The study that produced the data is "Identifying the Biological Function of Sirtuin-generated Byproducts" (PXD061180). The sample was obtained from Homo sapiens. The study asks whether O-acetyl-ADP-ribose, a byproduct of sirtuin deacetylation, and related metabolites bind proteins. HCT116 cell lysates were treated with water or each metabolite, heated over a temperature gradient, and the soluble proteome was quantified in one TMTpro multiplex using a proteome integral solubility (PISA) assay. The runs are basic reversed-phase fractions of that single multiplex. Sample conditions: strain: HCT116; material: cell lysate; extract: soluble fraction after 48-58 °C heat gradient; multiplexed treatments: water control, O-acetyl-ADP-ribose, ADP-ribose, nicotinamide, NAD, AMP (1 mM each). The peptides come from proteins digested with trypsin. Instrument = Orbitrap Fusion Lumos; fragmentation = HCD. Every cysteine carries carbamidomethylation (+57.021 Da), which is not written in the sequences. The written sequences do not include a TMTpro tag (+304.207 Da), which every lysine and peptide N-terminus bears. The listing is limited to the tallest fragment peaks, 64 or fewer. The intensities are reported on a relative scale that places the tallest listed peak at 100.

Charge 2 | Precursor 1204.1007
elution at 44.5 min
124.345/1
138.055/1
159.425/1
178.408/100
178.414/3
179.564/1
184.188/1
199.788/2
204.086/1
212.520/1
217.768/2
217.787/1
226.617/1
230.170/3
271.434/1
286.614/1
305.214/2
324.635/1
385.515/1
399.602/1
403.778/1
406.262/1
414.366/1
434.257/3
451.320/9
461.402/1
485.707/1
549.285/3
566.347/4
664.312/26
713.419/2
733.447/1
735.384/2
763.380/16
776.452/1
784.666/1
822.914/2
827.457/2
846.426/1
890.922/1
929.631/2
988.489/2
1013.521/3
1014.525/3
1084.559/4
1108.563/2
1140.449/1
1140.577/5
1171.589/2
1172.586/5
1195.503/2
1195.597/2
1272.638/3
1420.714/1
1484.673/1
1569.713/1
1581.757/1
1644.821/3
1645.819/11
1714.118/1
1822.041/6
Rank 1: EDDVPQFTSAGENFDK
ID confidence: near certain
Lower-ranked matches: none found
PTMs: only the fixed ones
Formula: C93[13C]14H161N21[15N]4O37
Monoisotopic mass: 2406.1836 Da
Backbone bonds with an ion: 13 of 15
Protein match: Cytosol aminopeptidase (LAP3, P28838)
Protein positions: 46-61
Precursor neutral mass: 2406.187 Da
Order not shown by the fragments: P5-Q6, G11-E12
Peak identities:
y1: 451.32
y2: 566.35
y3: 713.42
y4: 827.46
y6: 1013.52
y7: 1084.56
y8: 1171.59
y9: 1272.64
y12: 1644.82
y12^2+: 822.91
b1: 434.26
b2: 549.29
b3: 664.31
b4: 763.38
b6: 988.49
a1: 406.26
a4: 735.38
parent-NH3^2+: 1195.60
whole tag: 305.21
y6 13C: 1014.53